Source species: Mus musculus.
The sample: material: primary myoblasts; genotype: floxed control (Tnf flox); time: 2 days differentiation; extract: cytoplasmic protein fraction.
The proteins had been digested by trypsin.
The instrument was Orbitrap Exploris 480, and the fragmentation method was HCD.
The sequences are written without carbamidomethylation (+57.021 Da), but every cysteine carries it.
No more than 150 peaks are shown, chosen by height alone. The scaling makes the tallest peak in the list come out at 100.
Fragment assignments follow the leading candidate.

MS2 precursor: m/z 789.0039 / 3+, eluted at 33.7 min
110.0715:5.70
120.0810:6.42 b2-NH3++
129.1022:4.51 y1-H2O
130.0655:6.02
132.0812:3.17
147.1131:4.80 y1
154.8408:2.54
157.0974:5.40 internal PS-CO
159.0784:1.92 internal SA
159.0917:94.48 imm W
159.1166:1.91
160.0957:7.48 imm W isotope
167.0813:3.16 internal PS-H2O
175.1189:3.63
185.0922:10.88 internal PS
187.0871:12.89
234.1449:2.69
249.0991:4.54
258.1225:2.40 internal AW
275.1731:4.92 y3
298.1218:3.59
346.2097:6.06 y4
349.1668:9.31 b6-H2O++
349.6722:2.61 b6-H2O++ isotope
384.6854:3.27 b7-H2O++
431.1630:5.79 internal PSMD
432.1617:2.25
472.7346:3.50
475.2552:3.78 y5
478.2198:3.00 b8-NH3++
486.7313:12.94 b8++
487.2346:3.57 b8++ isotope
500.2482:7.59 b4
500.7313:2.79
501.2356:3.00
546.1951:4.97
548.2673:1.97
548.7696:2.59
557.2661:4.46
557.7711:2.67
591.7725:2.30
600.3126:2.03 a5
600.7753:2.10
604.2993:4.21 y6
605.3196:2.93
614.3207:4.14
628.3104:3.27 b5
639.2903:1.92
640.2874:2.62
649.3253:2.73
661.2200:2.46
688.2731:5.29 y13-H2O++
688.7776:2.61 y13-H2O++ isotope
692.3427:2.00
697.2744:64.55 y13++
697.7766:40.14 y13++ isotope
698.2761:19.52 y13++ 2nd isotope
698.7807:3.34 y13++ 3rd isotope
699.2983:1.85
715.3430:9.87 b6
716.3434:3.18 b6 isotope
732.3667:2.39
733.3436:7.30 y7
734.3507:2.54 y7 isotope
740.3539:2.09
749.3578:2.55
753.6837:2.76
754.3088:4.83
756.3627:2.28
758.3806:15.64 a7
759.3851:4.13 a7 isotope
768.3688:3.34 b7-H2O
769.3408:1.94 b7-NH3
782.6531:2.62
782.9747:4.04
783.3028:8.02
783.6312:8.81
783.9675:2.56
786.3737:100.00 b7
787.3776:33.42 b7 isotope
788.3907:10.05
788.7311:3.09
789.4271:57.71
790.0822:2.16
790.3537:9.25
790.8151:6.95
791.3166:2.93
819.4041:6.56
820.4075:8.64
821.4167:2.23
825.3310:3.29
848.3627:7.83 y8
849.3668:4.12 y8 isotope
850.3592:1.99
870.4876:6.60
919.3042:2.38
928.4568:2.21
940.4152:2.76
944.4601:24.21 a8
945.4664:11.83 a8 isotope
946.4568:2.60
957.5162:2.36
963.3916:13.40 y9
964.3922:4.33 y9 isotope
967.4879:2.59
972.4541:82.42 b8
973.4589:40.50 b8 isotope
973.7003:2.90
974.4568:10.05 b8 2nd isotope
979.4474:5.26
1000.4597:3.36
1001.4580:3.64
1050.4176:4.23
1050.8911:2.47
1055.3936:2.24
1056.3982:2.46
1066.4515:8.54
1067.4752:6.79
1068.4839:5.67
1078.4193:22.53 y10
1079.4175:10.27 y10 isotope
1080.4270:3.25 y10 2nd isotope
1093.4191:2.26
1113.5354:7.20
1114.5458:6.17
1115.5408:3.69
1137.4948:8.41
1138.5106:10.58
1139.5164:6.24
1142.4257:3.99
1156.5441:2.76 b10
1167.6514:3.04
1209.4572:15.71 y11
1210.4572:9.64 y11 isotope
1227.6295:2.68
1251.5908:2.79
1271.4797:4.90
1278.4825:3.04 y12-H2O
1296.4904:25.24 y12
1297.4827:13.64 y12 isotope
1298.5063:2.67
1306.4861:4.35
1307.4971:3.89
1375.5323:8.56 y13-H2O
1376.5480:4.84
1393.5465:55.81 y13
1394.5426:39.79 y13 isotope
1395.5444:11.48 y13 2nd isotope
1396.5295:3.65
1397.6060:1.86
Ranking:
1. RVEDQSAWPSMDDDEEEAGAK (99%)
Theoretical neutral mass: 2363.9812 Da | Precursor error: +3.7 ppm | Matched intensity: 70% | Bonds covered: 16 of 20 | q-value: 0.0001 | Source protein: Transmembrane protein 115 (Tmem115, Q9WUH1) | Position in protein: 297-317 | Organism: Mus musculus